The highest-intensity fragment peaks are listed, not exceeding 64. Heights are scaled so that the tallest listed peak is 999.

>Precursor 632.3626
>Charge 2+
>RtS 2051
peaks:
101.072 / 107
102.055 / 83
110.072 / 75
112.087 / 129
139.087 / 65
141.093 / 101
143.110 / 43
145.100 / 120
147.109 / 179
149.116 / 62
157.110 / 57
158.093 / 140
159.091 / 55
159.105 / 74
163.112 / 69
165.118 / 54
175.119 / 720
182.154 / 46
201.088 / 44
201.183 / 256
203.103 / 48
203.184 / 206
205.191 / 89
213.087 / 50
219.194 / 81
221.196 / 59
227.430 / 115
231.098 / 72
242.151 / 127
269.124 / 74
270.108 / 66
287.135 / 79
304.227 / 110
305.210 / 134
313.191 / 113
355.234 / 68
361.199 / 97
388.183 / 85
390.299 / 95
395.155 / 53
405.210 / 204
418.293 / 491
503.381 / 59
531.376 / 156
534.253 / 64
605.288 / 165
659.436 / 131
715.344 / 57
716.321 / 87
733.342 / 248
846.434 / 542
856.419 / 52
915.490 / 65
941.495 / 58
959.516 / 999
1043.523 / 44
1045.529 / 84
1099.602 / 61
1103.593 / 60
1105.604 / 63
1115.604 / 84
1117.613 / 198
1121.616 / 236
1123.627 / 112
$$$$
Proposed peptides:
1. [+304.2054]-LLQAETER - 0.99
Modifications: an iTRAQ 8-plex tag on the N-terminus | Theoretical neutral mass: 1262.7137 Da | Precursor error: -2.4 ppm | Cleavages seen: 6 of 7 | Source protein: DLG associated protein 4 (DLGAP4, A0A452FN86) | Taxon: Capra hircus | Order not shown by the fragments: T6-E7
Annotation: 175.12 -> y1 | 846.43 -> y7 | 418.29 -> b1 | 733.34 -> y6 | 405.21 -> y3 | 605.29 -> y5 | 531.38 -> b2 | 158.09 -> y1-NH3 | 305.21 -> intact tag | 659.44 -> b3 | 112.09 -> R-NH3 immonium | 101.07 -> Q immonium | 390.30 -> a1 | 716.32 -> y6-NH3 | 388.18 -> y3-NH3 | 102.06 -> E immonium | 287.14 -> y2-NH3 | 534.25 -> y4 | 503.38 -> a2 | 715.34 -> y6-H2O | 157.11 -> y1-H2O

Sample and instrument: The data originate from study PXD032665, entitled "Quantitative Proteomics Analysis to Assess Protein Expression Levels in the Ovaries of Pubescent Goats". The origin of the sample is Capra hircus. Sample details: strain: Anhui white goat; material: ovary; itraq mix: prepubertal and pubertal ovaries. enzyme=trypsin. The instrument was Q Exactive HF.